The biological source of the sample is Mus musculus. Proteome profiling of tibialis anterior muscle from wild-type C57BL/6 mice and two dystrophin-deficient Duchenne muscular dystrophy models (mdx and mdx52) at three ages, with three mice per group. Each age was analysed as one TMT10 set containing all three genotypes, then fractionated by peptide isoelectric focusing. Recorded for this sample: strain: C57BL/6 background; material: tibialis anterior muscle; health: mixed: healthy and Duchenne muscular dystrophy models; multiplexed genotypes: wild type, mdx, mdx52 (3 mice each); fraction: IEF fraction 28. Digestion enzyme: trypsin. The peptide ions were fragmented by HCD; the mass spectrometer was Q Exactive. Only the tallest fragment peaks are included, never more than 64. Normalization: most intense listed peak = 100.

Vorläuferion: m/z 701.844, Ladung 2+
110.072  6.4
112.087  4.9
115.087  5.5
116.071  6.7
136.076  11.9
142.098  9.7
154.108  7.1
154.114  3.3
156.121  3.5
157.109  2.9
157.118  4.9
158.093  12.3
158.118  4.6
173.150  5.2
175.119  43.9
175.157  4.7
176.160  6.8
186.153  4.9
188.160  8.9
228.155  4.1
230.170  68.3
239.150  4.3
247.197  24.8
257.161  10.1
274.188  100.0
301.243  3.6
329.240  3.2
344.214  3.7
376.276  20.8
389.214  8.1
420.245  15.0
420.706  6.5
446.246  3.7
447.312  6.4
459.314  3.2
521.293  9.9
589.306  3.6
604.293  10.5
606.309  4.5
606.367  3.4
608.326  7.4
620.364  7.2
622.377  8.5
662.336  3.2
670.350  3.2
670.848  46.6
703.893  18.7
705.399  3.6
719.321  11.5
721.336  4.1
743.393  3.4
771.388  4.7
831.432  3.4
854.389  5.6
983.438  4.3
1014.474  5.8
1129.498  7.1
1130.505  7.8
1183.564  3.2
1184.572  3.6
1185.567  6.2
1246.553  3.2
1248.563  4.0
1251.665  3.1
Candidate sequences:
1. [+229.1629]-W[+3.9949]TSYQDDVR (prob. 90%)
Chemical formula: C58[13C]4H92N15[15N]O21
Explained intensity: 50%
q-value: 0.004
Protein: Nesprin-1 (Syne1, Q6ZWR6)
Species: Mus musculus
Observed mass: 1401.673 Da
Identified fragments: immonium R-NH3 112.087; immonium Y 136.076; y(1)-H2O 157.109; y(1)-NH3 158.093; y(1) 175.119; tag ion 230.170; y(2)-NH3 257.161; y(2) 274.188; y(3) 389.214; b(1) 420.245; b(2) 521.293; b(3) 608.326; a(4) 743.393; b(4) 771.388; y(8) 983.438; b(6) 1014.474; b(7) 1129.498; b(7) isotope 1130.505